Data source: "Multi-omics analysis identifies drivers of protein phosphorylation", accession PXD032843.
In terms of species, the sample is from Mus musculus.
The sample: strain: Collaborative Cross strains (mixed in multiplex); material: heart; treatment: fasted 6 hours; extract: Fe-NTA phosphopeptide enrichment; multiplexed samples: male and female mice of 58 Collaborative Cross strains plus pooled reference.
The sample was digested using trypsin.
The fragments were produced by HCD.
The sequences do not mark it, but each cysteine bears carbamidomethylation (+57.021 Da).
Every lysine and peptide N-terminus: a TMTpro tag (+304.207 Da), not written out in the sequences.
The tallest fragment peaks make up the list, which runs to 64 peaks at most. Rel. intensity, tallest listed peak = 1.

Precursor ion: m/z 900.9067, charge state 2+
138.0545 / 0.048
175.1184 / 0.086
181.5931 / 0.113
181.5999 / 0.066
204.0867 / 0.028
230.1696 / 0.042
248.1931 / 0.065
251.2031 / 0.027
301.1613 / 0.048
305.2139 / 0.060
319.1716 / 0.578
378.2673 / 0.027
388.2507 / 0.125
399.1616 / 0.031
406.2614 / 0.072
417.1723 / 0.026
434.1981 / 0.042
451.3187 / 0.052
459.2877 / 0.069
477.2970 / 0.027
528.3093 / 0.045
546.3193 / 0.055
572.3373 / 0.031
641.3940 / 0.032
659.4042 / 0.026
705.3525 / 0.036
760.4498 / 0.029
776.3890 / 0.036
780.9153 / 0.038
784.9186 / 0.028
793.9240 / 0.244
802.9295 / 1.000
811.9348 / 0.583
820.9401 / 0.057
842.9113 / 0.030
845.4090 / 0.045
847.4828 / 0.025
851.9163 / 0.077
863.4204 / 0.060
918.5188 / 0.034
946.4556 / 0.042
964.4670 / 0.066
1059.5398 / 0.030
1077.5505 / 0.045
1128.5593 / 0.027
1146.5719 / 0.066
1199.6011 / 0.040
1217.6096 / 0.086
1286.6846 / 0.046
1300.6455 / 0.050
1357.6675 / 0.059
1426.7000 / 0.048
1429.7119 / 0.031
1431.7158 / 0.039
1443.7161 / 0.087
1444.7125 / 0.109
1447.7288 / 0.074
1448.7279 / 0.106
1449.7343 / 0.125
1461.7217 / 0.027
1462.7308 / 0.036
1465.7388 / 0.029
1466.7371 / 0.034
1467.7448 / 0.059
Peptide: T[Phospho]ASLTS[Phospho]AASIDGSR
Probability correct: 45%
Competing matches: T[Phospho]ASLTSAAS[Phospho]IDGSR (25%); TAS[Phospho]LTS[Phospho]AASIDGSR (15%); TAS[Phospho]LTSAAS[Phospho]IDGSR (10%)
Protein's organism: Mus musculus
Fragment annotation under the best match:
- y1+, 175.1184
- y3-H2O+, 301.1613
- whole tag, 305.2139
- y3+, 319.1716
- y4-NH3+, 417.1723
- y4+, 434.1981
- b2-H3PO4+, 459.2877
- b3-H3PO4+, 546.3193
- b4-H3PO4+, 659.4042
- y7+, 705.3525
- b5-H3PO4+, 760.4498
- y8+, 776.3890
- y9-H3PO4+, 845.4090
- parent-H3PO4++, 851.9163
- y10-H3PO4+, 946.4556
- y11-H3PO4+, 1059.5398
- y12-H3PO4+, 1146.5719
- y13-H3PO4+, 1217.6096